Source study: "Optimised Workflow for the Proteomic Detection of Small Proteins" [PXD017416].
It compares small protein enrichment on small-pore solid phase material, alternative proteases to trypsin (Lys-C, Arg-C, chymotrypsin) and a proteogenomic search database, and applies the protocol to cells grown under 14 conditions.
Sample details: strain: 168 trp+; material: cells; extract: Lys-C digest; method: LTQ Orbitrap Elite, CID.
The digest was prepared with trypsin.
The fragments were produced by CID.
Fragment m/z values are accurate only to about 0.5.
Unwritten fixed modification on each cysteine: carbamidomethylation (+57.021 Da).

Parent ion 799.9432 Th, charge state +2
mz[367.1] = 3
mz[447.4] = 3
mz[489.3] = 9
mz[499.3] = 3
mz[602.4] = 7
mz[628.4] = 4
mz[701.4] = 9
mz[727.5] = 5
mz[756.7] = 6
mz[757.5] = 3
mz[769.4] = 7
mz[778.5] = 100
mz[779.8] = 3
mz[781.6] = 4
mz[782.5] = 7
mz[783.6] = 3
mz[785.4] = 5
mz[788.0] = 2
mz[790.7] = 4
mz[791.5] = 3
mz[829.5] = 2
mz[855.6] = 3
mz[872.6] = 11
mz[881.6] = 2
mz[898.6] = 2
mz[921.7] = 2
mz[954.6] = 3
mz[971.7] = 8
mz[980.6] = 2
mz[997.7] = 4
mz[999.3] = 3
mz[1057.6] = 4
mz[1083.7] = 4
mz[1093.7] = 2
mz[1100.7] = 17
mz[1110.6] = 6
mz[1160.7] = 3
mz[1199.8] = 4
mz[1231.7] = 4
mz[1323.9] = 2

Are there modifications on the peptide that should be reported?
Yes, record carbamylation on K8.

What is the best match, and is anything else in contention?
VGDQVEVK[+43.0058]VINVEK
ID confidence: 0.90

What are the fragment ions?
489.3 y4, 499.3 b5, 602.4 y5, 628.4 b6, 701.4 y6, 727.5 b7, 855.6 y7-17, 872.6 y7, 881.6 b8-17, 898.6 b8, 954.6 y8-17, 971.7 y8, 980.6 b9-17, 997.7 b9, 1083.7 y9-17, 1093.7 b10-17, 1100.7 y9, 1110.6 b10, 1199.8 y10, 1323.9 b12

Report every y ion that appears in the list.
y4, y5, y6, y7, y8, y9 and y10.

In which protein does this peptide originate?
Uncharacterized protein YabR (yabR, P37560), residues 52 to 65.

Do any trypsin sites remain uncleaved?
No missed cleavages.